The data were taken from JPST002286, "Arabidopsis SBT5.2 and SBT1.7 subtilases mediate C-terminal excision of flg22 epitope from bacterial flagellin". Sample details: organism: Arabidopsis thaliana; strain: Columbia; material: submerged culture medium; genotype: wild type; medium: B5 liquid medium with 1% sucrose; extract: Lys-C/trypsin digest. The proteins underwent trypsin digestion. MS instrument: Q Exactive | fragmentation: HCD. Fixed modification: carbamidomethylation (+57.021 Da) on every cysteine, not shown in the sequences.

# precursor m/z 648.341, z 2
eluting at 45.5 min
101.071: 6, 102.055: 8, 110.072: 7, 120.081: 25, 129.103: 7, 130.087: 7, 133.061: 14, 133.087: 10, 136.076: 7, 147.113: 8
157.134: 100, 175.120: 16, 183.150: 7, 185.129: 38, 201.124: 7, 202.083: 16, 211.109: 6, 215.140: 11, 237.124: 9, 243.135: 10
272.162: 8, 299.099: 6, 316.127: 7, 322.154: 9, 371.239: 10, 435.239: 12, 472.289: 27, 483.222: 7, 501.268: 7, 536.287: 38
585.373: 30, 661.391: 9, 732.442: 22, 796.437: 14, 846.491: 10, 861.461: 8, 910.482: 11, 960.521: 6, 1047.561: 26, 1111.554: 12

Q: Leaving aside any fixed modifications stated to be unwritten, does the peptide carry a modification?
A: Yes, this peptide carries oxidation on M10.

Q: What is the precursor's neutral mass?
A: Subtract 1.00728 from the m/z and multiply the result by 2: 1294.667 Da.

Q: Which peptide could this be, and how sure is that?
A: AISNNFLTLM[Oxidation]R
Confidence in the match: firm, 99%

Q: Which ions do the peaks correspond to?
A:
mz,ion
120.081,immonium F
157.134,a2
175.120,y1
185.129,b2
201.124,int. IS
202.083,int. SN
215.140,int. LT
272.162,b3
316.127,int. SNN
322.154,y2
371.239,y3-CH4SO
435.239,y3
472.289,y4-CH4SO
483.222,b5-NH3
536.287,y4
585.373,y5-CH4SO
732.442,y6-CH4SO
796.437,y6
846.491,y7-CH4SO
910.482,y7
1047.561,y9-CH4SO
1111.554,y9

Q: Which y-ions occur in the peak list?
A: y1, y2, y3, y4, y6, y7 and y9.

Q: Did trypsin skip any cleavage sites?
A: Zero.

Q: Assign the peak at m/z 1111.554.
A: The signal at m/z 1111.554 corresponds to y9, namely the last 9 residues (SNNFLTLMR), charge 1+.

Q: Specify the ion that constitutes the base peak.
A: The identity of the m/z 157.134 peak is a2: the first 2 residues (AI), charge 1+, minus CO.